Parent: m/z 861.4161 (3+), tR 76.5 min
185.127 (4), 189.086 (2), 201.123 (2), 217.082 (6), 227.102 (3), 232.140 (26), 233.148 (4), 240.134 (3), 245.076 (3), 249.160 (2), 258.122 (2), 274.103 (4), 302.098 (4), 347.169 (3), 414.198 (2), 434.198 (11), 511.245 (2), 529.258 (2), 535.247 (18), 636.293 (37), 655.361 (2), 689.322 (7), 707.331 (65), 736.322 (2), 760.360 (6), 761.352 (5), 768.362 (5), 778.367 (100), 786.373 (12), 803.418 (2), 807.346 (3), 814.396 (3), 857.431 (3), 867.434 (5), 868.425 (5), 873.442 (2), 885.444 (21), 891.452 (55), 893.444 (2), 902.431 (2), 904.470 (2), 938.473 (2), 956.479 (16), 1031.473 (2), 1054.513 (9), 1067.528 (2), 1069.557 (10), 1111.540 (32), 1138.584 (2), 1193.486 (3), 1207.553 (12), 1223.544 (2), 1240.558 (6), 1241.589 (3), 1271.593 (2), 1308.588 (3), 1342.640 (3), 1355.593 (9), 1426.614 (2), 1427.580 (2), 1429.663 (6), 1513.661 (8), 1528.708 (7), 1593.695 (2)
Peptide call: EKGDVWAVALSADEGYLAATTSDGR
Est. probability: 99%
Other possibilities: none close
PTMs: none
Formula: C111H172N30O41
Calculated monoisotopic mass: 2581.2296 Da
Precursor mass error: -1.2 ppm
Share of listed intensity explained: 88%
Backbone bonds with an ion: 17 of 24
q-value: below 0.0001
Precursor neutral mass: 2581.226 Da
Assigned peaks: 778.367: y8, 707.331: y7, 891.452: y9, 636.293: y6, 1111.540: y11, 232.140: y2, 885.444: b8, 535.247: y5, 956.479: b9, 786.373: b7, 434.198: y4, 1069.557: b10, 1355.593: y13, 1054.513: y10, 1513.661: y15, 689.322: y7-18, 1528.708: b15, 217.082: internal-DE-28, 760.360: y8-18, 1240.558: y12, 768.362: b7-18, 867.434: b8-18, 868.425: b8-17, 761.352: y8-17, 302.098: internal-DEG, 185.127: internal-AL, 274.103: internal-SAD, 1342.640: b13, 245.076: internal-DE, 347.169: y3, 240.134: b2-18, 938.473: b18^2, 189.086: internal-TS, 529.258: b5, 873.442: y9-18, 258.122: internal-WA, 201.123: internal-LS, 511.245: b5-18, 1138.584: b11-18, 1223.544: y12-17

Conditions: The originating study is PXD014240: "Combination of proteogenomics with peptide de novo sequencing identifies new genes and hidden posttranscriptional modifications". The sample was taken from Sordaria macrospora. Proteolysis: trypsin.